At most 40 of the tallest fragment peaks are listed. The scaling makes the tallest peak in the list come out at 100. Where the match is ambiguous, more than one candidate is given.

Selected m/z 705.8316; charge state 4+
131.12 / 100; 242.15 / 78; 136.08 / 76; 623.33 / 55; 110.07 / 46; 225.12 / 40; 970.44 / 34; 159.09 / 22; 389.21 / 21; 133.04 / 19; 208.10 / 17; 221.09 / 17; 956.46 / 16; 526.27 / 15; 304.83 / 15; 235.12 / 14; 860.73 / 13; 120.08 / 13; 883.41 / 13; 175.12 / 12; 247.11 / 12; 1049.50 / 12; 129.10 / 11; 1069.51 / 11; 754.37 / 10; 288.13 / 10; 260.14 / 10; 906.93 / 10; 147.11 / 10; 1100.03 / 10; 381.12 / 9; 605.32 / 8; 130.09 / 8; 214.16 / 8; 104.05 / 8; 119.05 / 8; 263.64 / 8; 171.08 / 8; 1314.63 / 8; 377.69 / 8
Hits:
#1 LQYGC[+57.0215]TWVNTHFMLVSEMPHGGQK - 0.99
Mods: carbamidomethylation on C5 | Theoretical neutral mass: 2819.2982 Da | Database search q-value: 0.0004 | Organism: Escherichia coli | Observed mass: 2819.297 Da
Fragment assignments:
242.15 b2
136.08 imm Y
623.33 y6
110.07 imm H
225.12 b2-17
970.44 y9
159.09 imm W
389.21 y4
133.04 imm C(cam)
221.09 internal YG
956.46 y17^2
526.27 y5
235.12 internal PH
120.08 imm F
883.41 y8
1049.50 y18^2
129.10 y1-18
1069.51 y10
754.37 y7
288.13 internal TW
260.14 internal TW-28
906.93 y16^2
147.11 y1
1100.03 y19^2
381.12 internal YGC[+57.0215]
130.09 y1-17
214.16 a2
104.05 imm M
263.64 y5^2
377.69 y7^2

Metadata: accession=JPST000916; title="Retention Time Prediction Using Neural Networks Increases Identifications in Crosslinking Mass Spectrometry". Organism of origin: Escherichia coli. Enzyme: trypsin. Acquired on Q Exactive.